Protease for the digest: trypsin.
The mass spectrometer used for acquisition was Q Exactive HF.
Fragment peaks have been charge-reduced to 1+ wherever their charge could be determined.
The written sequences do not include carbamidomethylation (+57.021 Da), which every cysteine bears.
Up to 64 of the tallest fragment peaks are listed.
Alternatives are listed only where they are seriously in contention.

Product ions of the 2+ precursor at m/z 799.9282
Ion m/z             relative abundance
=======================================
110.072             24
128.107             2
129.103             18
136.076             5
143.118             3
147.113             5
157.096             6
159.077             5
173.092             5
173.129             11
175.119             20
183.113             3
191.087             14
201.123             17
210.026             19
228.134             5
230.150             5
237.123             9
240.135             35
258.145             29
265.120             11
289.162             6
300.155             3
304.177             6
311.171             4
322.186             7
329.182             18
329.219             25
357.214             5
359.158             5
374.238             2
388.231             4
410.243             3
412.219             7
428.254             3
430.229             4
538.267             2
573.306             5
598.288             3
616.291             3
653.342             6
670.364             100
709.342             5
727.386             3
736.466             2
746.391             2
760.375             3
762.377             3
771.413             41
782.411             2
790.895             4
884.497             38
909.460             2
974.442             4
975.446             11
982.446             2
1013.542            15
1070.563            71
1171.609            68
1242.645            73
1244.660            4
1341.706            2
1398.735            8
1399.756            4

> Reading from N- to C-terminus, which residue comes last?
The residue is arginine (R).

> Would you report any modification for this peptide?
No.

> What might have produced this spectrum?
VTGVATGELTPGQVNR
ID confidence: 0.99

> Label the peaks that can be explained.
129.10 = internal-GV-CO | 157.10 = internal-GV | 159.08 = internal-TG | 173.09 = internal-AT | 173.13 = a2 | 175.12 = y1 | 183.11 = b2-H2O | 201.12 = b2 | 228.13 = internal-QV | 230.15 = a3 | 240.14 = b3-H2O | 258.15 = b3 | 289.16 = y2 | 300.16 = internal-GEL | 329.18 = internal-TGVA | 329.22 = a4 | 357.21 = b4 | 359.16 = internal-ATGE | 388.23 = y3 | 410.24 = b5-H2O | 428.25 = b5 | 573.31 = y5 | 653.34 = y6-NH3 | 670.36 = y6 | 771.41 = y7 | 884.50 = y8 | 1013.54 = y9 | 1070.56 = y10 | 1171.61 = y11 | 1242.65 = y12 | 1341.71 = y13 | 1398.74 = y14

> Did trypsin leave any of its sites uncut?
None present.

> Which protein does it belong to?
DNA 5'-3' helicase (SRIMR7_10200, A0ABY3YY29), residues 246 to 261.

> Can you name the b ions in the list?
b2, b3, b4 and b5.